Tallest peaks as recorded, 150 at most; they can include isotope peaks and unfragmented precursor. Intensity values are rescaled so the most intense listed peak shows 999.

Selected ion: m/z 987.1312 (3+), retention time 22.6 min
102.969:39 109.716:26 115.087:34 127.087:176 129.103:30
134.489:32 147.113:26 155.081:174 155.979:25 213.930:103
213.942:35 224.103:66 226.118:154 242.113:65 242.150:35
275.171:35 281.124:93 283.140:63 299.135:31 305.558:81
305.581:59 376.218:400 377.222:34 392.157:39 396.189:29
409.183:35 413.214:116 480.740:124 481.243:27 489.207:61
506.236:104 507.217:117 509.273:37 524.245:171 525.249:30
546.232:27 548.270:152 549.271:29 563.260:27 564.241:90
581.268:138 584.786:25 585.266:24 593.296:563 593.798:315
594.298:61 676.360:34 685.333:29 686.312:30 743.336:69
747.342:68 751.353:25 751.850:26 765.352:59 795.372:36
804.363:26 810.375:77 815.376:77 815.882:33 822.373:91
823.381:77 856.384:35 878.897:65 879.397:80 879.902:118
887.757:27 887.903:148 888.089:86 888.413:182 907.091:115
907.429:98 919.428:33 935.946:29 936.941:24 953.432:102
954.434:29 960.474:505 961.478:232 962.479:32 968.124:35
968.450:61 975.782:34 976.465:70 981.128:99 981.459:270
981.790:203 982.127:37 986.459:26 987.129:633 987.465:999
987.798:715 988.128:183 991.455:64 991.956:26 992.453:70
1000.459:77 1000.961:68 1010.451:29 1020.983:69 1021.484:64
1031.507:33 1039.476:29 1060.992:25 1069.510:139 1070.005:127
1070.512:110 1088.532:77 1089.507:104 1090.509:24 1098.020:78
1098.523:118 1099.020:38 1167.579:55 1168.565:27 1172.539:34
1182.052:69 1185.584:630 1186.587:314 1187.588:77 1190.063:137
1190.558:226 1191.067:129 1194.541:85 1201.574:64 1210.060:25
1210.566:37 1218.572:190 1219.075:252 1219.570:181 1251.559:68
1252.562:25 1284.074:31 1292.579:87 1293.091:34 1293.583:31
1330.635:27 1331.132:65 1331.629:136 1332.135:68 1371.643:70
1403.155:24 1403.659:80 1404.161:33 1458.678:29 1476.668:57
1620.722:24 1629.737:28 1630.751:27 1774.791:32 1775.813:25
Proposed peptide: GPSGPQGPSGPP[+15.9949]GP[+15.9949]KGNSGEPGAP[+15.9949]GNKGDTGAK, probability 75%
Peak annotations:
a2: 127.087
y1-H2O: 129.103
y1: 147.113
b2: 155.081
b3-H2O: 224.103
int. PQ: 226.118
b3: 242.113
int. P[+15.9949]K: 242.150
y3: 275.171
b4-H2O: 281.124
int. GPQ: 283.140
b4: 299.135
y4: 376.218
y4 M+1: 377.222
b5: 396.189
int. P[+15.9949]KGN: 413.214
y10 2+: 480.740
y10 2+ M+1: 481.243
b6-H2O: 506.236
b6-NH3: 507.217
int. PP[+15.9949]GP[+15.9949]K: 509.273
b6: 524.245
b6 M+1: 525.249
y6: 548.270
y6 M+1: 549.271
b7-H2O: 563.260
b7-NH3: 564.241
b7: 581.268
y13-NH3 2+: 584.786
int. P[+15.9949]GNKGD: 585.266
y13 2+: 593.296
y13 2+ M+1: 593.798
y13 2+ M+2: 594.298
y7: 676.360
b16-H2O 2+: 685.333
b9-H2O: 747.342
b17 2+: 751.353
b17 2+ M+1: 751.850
b9: 765.352
b10-H2O: 804.363
y18 2+: 815.376
y18 2+ M+1: 815.882
b10: 822.373
b10 M+1: 823.381
b20-H2O 2+: 878.897
b20-NH3 2+: 879.397
b20-NH3 2+ M+1: 879.902
b20 2+: 887.903
b11: 919.428
y20 2+: 935.946
y10: 960.474
y10 M+1: 961.478
y10 M+2: 962.479
y32 3+: 968.124
precursor-H2O 3+: 981.128
precursor-NH3 3+: 981.459
precursor-NH3 3+ M+1: 981.790
precursor-NH3 3+ M+2: 982.127
precursor 3+: 987.129
precursor 3+ M+1: 987.465
precursor 3+ M+2: 987.798
precursor 3+ M+3: 988.128
b23-H2O 2+: 991.455
b23-H2O 2+ M+1: 991.956
b23 2+: 1000.459
b23 2+ M+1: 1000.961
y22 2+: 1020.983
y22 2+ M+1: 1021.484
y11: 1031.507
y23-NH3 2+: 1060.992
y23 2+: 1069.510
y23 2+ M+1: 1070.005
y23 2+ M+2: 1070.512
y12: 1088.532
y24 2+: 1098.020
y24 2+ M+1: 1098.523
y24 2+ M+2: 1099.020
y13-H2O: 1167.579
y13-NH3: 1168.565
y13: 1185.584
y13 M+1: 1186.587
y13 M+2: 1187.588
y26 2+: 1190.063
y26 2+ M+1: 1190.558
y26 2+ M+2: 1191.067
y27-NH3 2+: 1210.060
y27-NH3 2+ M+1: 1210.566
y27 2+: 1218.572
y27 2+ M+1: 1219.075
y27 2+ M+2: 1219.570
b29-NH3 2+: 1284.074
b29 2+: 1292.579
b29 2+ M+1: 1293.091
b29 2+ M+2: 1293.583
b15: 1330.635
y29 2+: 1331.132
y29 2+ M+1: 1331.629
y29 2+ M+2: 1332.135
y15: 1371.643
y31 2+: 1403.155
y16: 1458.678
y18: 1629.737
y18 M+1: 1630.751
b20: 1774.791

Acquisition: Species: Mus musculus. Proteins were cut into peptides with trypsin. Fragmentation was done with HCD.